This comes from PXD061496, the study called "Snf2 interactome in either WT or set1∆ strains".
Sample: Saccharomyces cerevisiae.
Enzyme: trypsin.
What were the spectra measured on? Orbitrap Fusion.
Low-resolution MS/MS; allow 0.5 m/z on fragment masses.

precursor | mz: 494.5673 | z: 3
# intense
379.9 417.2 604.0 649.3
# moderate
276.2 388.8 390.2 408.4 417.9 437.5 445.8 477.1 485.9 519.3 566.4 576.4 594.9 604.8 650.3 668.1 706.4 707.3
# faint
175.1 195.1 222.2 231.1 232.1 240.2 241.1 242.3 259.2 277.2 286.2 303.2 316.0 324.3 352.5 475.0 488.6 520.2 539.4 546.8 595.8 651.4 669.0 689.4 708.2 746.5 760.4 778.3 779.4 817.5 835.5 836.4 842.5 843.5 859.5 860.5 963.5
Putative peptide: FKEED[+57.0215]EKESQR 25%; alternatively FKEEDE[+57.0215]KESQR 20%; alternatively FKEE[+57.0215]DEKESQR 10%; alternatively FKEEDEK[+57.0215]ESQR 10%
Observed mass: 1480.680 Da
Fragment matches, assuming the first: y1 +R = 175.1, y2 +Q = 303.2, y3 +S = 390.2, y4 +E = 519.3, y5(2+) +K = 324.3, y6(2+) +E = 388.8, y7(2+) +D[+57.0215] = 475.0, y8(2+) +E = 539.4, y9(2+) +E = 604.0, y10(2+) +K = 668.1, y10(3+) = 445.8, b2 +FK = 276.2, b5 +EED[+57.0215] = 706.4, b6 +E = 835.5, b7 +K = 963.5, b8(2+) +E = 546.8, y2-NH3 = 286.2, y6-H2O(2+) = 379.9, y9-H2O(2+) = 594.9, b2-NH3 = 259.2, b5-NH3 = 689.4, parent-H2O(3+) = 488.6, y4 iso1 = 520.2, b5 iso1 = 707.3, b6 iso1 = 836.4